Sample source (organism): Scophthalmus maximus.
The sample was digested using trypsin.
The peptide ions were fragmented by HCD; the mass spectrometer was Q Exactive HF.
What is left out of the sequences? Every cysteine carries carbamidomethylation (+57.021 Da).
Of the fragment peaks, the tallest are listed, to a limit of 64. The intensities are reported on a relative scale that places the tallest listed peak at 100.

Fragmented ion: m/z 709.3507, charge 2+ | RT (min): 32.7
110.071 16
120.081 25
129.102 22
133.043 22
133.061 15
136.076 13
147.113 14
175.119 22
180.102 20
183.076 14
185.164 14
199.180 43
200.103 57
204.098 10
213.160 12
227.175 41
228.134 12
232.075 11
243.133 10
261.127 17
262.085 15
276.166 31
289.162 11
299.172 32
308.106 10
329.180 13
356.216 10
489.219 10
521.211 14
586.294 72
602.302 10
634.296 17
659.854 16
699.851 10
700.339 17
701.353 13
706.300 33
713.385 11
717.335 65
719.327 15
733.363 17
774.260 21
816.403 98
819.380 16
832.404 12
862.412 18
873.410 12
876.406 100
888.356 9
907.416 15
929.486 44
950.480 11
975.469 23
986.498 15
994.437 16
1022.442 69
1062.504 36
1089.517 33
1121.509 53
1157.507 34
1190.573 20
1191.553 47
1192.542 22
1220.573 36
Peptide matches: {"AGVTCIVMPAENR": "very strong, 99%"}
Modifications: only the fixed ones; Monoisotopic mass: 1416.6854 Da; Precursor error: +1.1 ppm; Cleavages seen: 8 of 12; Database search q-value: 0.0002; Residues whose order the peaks leave open: A1-V3, P9-E11
Assignments:
133.043 → immonium C(cam)
175.119 → y1
228.134 → b3
289.162 → y2
329.180 → b4
586.294 → y5
602.302 → b6
700.339 → parent-H2O++
717.335 → y6
816.403 → y7
832.404 → b8
929.486 → y8
1089.517 → y9
1190.573 → y10
Looks chimeric with: ILESVGIEADDTR, 2+, precursor 709.36. Ions: b2 227.175, y2 276.166, b3 356.216, y6 706.300, y7 819.380, y8 876.406, y9 975.469, y10 1062.504, y11 1191.553